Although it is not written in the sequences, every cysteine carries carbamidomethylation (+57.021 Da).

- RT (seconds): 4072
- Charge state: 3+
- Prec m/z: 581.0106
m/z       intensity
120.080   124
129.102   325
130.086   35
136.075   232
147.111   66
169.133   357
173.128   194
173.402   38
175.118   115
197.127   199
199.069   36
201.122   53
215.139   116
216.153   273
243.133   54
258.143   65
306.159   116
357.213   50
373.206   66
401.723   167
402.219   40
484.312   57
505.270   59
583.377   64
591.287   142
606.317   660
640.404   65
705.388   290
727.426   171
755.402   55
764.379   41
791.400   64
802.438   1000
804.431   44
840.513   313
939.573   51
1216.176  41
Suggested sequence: SIGVKLELVPVTTQTR, very strong
Mods: none; Error: -2.6 ppm; Cleavages seen: 10 of 15; From protein: Transporter substrate-binding domain-containing protein (IGS65_001110, A0AAX1K2U7); Location: 80-95; Precursor neutral mass: 1740.010 Da
Fragment ions:
169.133	int. VP-28
173.128	a2
175.118	y1
197.127	int. VP
201.122	b2
215.139	int. LE-28
243.133	int. LE
258.143	b3
357.213	b4
401.723	y7^2+
484.312	int. KLEL
505.270	y4
606.317	y5
705.388	y6
727.426	b7
802.438	y7
840.513	b8
939.573	b9

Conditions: Biological source: Streptococcus mutans serotype C. Proteins were subjected to digestion with trypsin. Data acquired on Q Exactive HF.